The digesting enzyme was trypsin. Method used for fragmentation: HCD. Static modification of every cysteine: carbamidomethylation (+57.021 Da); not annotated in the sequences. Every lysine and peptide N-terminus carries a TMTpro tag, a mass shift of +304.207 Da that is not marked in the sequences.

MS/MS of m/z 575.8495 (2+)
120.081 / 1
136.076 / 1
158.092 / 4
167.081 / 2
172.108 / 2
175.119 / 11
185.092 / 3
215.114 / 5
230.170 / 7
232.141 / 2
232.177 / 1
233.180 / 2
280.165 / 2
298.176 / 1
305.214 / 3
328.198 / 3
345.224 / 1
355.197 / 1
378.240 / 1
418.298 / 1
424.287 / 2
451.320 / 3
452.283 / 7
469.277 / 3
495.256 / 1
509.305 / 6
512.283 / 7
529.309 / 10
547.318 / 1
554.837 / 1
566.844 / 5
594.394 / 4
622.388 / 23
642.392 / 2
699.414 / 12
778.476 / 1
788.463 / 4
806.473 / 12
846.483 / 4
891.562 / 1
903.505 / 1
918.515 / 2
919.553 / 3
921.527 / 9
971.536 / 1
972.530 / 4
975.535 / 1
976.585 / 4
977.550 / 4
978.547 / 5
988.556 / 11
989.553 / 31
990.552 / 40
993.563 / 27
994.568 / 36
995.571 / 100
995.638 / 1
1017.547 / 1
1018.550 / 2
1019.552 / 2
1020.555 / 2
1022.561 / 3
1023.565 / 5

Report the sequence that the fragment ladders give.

The precursor, m/z 575.8495 with charge state 2+, has neutral mass 1149.684 Da.

y series read C-terminus first; origin at water plus a proton (19.018):
y1 175.119: +156.101 = R
y2 232.141: +57.022 = G
y3 345.224: +113.083 = L/I
y5 529.309: +184.085 = a gap that could be P + S
y6 642.392: +113.083 = L/I
y7 699.414: +57.022 = G
Last y ion to whole peptide (MH+): 451.28 = F with the terminal +304.21

b series from the N-terminal end, starting value H+ (1.007):
b1 452.283: +451.276 = F with the terminal +304.21
b2 509.305: +57.022 = G
b3 622.388: +113.083 = L/I
b5 806.473: +184.085 = a gap that could be P + S
b6 919.553: +113.080 = L/I
b7 976.585: +57.032 = G
The last b ion falls 156.10 short of MH+ minus water, which corresponds to R

Together the steps give FGL[184.085]LGR, with each open stretch written as its mass. L is written for L/I.

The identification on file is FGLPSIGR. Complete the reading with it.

184.085 = PS (calculated 184.085)
Peptide mass: 1149.683 Da (calculated).

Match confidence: very strong, 99%
Ions assigned:
mz,ion
120.081,imm(F)
158.092,y1-NH3
175.119,y1
215.114,y2-NH3
232.141,y2
280.165,internal LPS-H2O
298.176,internal LPS
305.214,whole tag
328.198,y3-NH3
345.224,y3
355.197,internal GLPS
424.287,a1
452.283,b1
509.305,b2
512.283,y5-NH3
529.309,y5
566.844,parent-H2O^2+
594.394,a3
622.388,b3
642.392,y6
699.414,y7
778.476,a5
788.463,b5-H2O
806.473,b5
891.562,a6
919.553,b6
976.585,b7